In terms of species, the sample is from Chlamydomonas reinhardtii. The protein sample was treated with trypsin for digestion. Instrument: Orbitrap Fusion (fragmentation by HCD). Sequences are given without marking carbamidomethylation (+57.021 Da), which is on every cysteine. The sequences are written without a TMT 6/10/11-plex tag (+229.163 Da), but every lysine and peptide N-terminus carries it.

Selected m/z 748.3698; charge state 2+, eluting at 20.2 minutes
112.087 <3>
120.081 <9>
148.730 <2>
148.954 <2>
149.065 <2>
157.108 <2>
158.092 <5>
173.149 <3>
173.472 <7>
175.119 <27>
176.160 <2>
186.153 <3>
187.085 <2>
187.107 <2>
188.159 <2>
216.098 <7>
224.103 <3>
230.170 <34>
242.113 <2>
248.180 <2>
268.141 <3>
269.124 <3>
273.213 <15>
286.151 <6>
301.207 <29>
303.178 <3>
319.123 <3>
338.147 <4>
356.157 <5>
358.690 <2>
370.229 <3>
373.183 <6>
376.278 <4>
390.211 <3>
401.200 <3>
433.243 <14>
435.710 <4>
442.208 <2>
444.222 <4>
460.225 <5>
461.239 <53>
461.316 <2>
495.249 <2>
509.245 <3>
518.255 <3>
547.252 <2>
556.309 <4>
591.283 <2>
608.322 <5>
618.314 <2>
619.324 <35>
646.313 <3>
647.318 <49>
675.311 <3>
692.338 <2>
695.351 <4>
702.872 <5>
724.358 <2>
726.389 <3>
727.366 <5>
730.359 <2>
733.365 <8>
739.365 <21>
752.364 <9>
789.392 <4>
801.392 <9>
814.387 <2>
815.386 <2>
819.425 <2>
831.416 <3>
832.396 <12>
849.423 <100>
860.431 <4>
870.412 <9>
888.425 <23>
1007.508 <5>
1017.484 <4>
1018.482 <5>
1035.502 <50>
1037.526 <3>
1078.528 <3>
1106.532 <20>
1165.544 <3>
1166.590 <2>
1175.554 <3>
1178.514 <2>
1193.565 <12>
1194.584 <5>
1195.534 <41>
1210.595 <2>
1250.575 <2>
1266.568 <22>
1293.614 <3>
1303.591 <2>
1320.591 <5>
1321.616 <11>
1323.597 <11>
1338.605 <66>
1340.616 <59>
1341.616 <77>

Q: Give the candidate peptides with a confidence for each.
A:
  ACWPGSFASQR: firm, 99%

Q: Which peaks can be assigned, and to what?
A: 175.119 y1, 303.178 y2, 390.211 y3, 608.322 y5, 695.351 y6, 752.364 y7, 849.423 y8, 518.255 y9^2, 1195.534 y10, 301.207 b1, 461.239 b2, 647.318 b3, 801.392 b5, 888.425 b6, 1035.502 b7, 1106.532 b8, 1193.565 b9, 1321.616 b10, 157.108 y1-H2O, 158.092 y1-NH3, 286.151 y2-NH3, 373.183 y3-NH3, 444.222 y4-NH3, 831.416 y8-H2O, 832.396 y8-NH3, 1018.482 y9-NH3, 509.245 y9-H2O^2, 1178.514 y10-NH3, 870.412 b6-H2O, 1017.484 b7-H2O, 1175.554 b9-H2O, 273.213 a1, 433.243 a2, 619.324 a3, 860.431 a6, 739.365 parent-H2O^2, 216.098 internal SQ, 224.103 internal PGS-H2O, 242.113 internal PGS, 547.252 internal PGSFAS, 112.087 Imm-R-NH3, 120.081 Imm-F, 230.170 whole tag

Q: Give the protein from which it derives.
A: Tyrosine-protein kinase ephrin type A/B receptor-like domain-containing protein (CHLRE_06g309900v5, A0A2K3DRK8), residues 498 to 508.